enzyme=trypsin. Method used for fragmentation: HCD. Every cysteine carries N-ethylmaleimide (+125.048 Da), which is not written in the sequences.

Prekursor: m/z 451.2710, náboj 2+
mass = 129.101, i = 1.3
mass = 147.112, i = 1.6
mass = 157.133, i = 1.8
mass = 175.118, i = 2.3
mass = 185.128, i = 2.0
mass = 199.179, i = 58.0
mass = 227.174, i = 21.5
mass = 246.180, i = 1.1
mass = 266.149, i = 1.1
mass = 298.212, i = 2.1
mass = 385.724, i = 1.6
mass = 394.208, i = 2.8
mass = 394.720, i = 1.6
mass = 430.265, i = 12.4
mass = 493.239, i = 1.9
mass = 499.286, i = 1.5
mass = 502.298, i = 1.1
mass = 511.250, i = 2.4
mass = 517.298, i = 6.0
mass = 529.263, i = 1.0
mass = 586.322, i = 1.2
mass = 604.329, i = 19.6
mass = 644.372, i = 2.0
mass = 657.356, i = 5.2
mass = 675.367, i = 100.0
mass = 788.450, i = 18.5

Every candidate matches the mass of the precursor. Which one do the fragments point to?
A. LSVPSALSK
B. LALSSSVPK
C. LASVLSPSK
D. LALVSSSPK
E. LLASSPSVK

Option E, LLASSPSVK.

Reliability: 99%
Labelled peaks:
* 675.367 = y7
* 199.179 = a2
* 227.174 = b2
* 604.329 = y6
* 788.450 = y8
* 430.265 = y4
* 517.298 = y5
* 657.356 = y7-H2O
* 298.212 = b3
* 185.128 = int. LA
* 157.133 = int. LA-CO
* 385.724 = y8-H2O²⁺
* 147.112 = y1
* 499.286 = y5-H2O
* 129.101 = y1-H2O
* 586.322 = y6-H2O
* 246.180 = y2